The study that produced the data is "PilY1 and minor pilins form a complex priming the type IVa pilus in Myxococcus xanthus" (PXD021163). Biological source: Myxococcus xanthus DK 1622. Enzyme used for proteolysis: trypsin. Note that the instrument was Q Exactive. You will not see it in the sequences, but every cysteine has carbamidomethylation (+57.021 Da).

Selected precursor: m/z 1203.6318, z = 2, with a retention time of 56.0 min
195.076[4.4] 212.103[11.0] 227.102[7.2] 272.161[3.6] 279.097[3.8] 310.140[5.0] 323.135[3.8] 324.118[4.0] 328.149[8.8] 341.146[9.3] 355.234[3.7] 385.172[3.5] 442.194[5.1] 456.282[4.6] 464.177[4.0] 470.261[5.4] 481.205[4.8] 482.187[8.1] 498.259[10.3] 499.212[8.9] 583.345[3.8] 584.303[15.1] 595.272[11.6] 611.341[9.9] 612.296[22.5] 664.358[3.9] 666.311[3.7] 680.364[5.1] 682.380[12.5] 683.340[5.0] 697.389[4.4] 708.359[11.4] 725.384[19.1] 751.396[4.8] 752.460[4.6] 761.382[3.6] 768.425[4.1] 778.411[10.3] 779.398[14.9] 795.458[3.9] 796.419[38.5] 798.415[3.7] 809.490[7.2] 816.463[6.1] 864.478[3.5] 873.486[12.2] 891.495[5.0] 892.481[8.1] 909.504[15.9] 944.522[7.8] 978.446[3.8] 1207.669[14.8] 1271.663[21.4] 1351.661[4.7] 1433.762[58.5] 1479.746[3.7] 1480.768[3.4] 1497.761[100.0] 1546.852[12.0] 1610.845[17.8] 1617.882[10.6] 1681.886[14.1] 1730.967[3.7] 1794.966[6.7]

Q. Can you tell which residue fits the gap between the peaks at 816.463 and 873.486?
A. Gap: 57.023 | Match: glycine (G) | Residue mass: 57.021

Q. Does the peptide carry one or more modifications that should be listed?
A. Yes; oxidation on M20.

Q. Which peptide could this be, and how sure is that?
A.
1. NPETGLLALPEPTEAGPAQM[+15.9949]LIK [confident, 99%]

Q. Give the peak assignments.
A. 816.463 y(7), 873.486 y(8) +G, 944.522 y(9) +A, 1271.663 y(12) +PTE, 1497.761 y(14) +PE, 1610.845 y(15) +L, 1681.886 y(16) +A, 1794.966 y(17) +L, 212.103 b(2) +NP, 341.146 b(3) +E, 442.194 b(4) +T, 499.212 b(5) +G, 612.296 b(6) +L, 725.384 b(7) +L, 796.419 b(8) +A, 909.504 b(9) +L, 809.490 y(8)-CH4SO, 1207.669 y(12)-CH4SO, 1433.762 y(14)-CH4SO, 1479.746 y(14)-H2O, 1546.852 y(15)-CH4SO, 1617.882 y(16)-CH4SO, 1730.967 y(17)-CH4SO, 195.076 b(2)-NH3, 323.135 b(3)-H2O, 324.118 b(3)-NH3, 481.205 b(5)-H2O, 482.187 b(5)-NH3, 595.272 b(6)-NH3, 708.359 b(7)-NH3, 778.411 b(8)-H2O, 779.398 b(8)-NH3, 891.495 b(9)-H2O, 892.481 b(9)-NH3, 584.303 a(6), 697.389 a(7), 768.425 a(8), 227.102 int(PE), 272.161 int(TGL), 310.140 int(PET-H2O), 328.149 int(PET), 355.234 int(GLLA), 385.172 int(PETG), 498.259 int(PETGL), 611.341 int(PETGLL)

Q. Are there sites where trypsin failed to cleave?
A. No site was missed.

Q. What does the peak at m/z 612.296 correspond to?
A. m/z 612.296, ion b(6), the first 6 residues (NPETGL), charge 1+.